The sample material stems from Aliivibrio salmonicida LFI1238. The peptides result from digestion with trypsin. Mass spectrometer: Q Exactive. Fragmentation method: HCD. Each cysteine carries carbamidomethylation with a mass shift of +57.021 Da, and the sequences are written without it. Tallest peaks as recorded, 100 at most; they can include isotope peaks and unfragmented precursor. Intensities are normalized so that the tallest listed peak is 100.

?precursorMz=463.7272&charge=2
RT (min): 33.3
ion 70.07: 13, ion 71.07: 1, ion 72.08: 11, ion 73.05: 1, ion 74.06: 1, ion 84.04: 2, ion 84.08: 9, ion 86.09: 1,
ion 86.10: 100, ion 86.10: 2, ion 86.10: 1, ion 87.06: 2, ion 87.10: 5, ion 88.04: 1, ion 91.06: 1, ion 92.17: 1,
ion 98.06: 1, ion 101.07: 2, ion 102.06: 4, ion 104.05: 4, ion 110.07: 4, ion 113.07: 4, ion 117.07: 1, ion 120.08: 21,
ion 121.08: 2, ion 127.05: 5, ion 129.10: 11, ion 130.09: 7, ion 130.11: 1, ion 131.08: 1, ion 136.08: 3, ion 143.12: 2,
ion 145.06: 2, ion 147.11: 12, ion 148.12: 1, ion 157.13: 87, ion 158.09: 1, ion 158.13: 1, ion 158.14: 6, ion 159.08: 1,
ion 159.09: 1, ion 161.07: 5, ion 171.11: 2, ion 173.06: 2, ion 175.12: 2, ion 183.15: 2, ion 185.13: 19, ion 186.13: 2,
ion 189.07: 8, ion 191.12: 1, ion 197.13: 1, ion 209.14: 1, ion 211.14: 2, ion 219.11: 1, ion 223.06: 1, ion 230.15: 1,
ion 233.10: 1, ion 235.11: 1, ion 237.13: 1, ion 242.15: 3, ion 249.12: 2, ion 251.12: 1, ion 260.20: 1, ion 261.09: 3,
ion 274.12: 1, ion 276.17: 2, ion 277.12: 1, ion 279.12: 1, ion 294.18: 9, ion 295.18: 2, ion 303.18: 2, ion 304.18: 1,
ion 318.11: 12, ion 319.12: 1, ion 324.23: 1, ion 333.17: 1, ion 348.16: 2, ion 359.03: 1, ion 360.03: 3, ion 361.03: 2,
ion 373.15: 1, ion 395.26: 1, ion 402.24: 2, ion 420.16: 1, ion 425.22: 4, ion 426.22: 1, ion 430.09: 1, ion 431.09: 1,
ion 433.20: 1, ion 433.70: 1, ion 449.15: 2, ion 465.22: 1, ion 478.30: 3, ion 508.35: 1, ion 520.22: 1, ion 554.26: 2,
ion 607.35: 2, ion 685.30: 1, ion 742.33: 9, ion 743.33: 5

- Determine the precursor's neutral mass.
  925.440 Da. Working: subtract the proton mass 1.00728 from the m/z, then multiply by 2.

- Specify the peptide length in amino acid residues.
  8 residues long.

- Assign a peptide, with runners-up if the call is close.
  ALGMEMFK (very strong)

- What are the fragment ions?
  immonium L/I	86.10
a2	157.13
immonium F	120.08
b2	185.13
GME internal	318.11
y1	147.11
y1-H2O	129.10
y2	294.18
immonium K-NH3	84.08
y6	742.33
GM internal	189.07
y1-NH3	130.09
a2 iso1	158.14
y6 iso1	743.33
GM-CO internal	161.07
y3	425.22
immonium M	104.05
immonium E	102.06
b3	242.15
ME internal	261.09
GMEM internal	449.15
y2 iso1	295.18
immonium E-H2O	84.04
y4	554.26
immonium F iso1	121.08
LG internal	171.11
b2 iso1	186.13
LG-CO internal	143.12
y2-H2O	276.17
GME internal iso1	319.12
ME-CO internal	233.10
y3 iso1	426.22
y1 iso1	148.12
y5	685.30
MF internal	279.12
y1-H2O iso1	130.11
MF-CO internal	251.12